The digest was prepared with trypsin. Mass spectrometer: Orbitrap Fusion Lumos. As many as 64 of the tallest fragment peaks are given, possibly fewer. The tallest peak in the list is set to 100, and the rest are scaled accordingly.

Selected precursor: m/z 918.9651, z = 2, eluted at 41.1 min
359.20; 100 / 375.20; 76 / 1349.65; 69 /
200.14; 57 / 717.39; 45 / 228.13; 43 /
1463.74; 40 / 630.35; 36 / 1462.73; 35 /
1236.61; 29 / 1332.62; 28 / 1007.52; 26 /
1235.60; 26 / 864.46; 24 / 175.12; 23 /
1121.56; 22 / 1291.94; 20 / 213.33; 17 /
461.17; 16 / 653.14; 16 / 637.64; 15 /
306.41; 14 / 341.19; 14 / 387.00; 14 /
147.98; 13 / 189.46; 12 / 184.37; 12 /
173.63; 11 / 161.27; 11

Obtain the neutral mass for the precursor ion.
1835.916 Da, i.e. (m/z − 1.00728) × 2.

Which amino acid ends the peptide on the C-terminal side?
It is arginine (R).

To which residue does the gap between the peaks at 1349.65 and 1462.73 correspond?
A gap of 113.08 fits leucine or isoleucine (L/I), residue mass 113.08.

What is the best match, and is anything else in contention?
NLFLNNNE[Methyl]FSGTIPSR
How sure: highly likely

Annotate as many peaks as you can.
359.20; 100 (y3) / 375.20; 76 (b3) / 1349.65; 69 (y12) /
200.14; 57 (a2) / 717.39; 45 (y7) / 228.13; 43 (b2) /
1463.74; 40 (y13 isotope) / 630.35; 36 (y6) / 1462.73; 35 (y13) /
1236.61; 29 (y11 isotope) / 1332.62; 28 (y12-NH3) / 1007.52; 26 (y9) /
1235.60; 26 (y11) / 864.46; 24 (y8) / 175.12; 23 (y1) /
1121.56; 22 (y10) / 1291.94; 20 (?) / 213.33; 17 (?) /
461.17; 16 (?) / 653.14; 16 (?) / 637.64; 15 (?) /
306.41; 14 (?) / 341.19; 14 (y3-H2O) / 387.00; 14 (?) /
147.98; 13 (?) / 189.46; 12 (?) / 184.37; 12 (?) /
173.63; 11 (?) / 161.27; 11 (?)

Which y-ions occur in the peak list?
y1, y3, y6, y7, y8, y9, y10, y11, y12 and y13.